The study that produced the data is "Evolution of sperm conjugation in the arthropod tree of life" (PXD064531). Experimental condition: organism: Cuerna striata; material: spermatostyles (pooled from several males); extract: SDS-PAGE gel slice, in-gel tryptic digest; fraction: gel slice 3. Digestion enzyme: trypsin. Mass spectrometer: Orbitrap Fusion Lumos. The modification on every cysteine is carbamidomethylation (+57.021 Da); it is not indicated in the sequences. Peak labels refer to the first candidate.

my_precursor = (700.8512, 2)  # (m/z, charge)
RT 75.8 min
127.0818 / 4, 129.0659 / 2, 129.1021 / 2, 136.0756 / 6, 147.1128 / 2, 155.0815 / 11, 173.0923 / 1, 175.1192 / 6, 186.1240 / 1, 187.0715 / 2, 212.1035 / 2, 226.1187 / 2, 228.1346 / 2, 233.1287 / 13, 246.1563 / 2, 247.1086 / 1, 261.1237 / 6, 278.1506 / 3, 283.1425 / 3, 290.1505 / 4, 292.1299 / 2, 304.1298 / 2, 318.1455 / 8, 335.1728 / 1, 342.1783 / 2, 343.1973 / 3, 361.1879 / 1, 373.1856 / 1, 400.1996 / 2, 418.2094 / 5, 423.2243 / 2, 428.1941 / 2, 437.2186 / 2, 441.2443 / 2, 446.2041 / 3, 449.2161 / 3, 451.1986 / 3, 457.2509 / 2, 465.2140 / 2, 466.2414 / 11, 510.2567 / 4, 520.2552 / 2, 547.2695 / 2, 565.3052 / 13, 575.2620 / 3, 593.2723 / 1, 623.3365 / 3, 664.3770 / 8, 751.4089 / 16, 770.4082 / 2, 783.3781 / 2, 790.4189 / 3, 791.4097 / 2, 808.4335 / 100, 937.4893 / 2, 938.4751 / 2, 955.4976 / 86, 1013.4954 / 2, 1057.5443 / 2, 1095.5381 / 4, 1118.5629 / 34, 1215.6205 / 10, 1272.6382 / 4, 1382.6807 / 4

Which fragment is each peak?
mz,ion
175.1192,y1
246.1563,y2
466.2414,y4
565.3052,y5
664.3770,y6
751.4089,y7
808.4335,y8
955.4976,y9
1118.5629,y10
1215.6205,y11
1272.6382,y12
129.0659,b2
283.1425,b4
446.2041,b5
593.2723,b6
449.2161,y4-NH3
790.4189,y8-H2O
791.4097,y8-NH3
937.4893,y9-H2O
938.4751,y9-NH3
428.1941,b5-H2O
575.2620,b6-H2O
418.2094,a5
155.0815,int GP
226.1187,int AGP
233.1287,int PY-CO
261.1237,int PY
292.1299,int FGS
318.1455,int GPY
343.1973,int GSVV
465.2140,int GPYF
136.0756,Y immonium

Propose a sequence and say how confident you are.
GAGPYFGSVVGYAR, almost certain, 99%
Another precursor seems to contribute: EAGENEFLSFEK, charge 2, m/z 700.32; its peaks: y1 147.1128, y3 423.2243, y4 510.2567, y5 623.3365, y6 770.4082, y8 1013.4954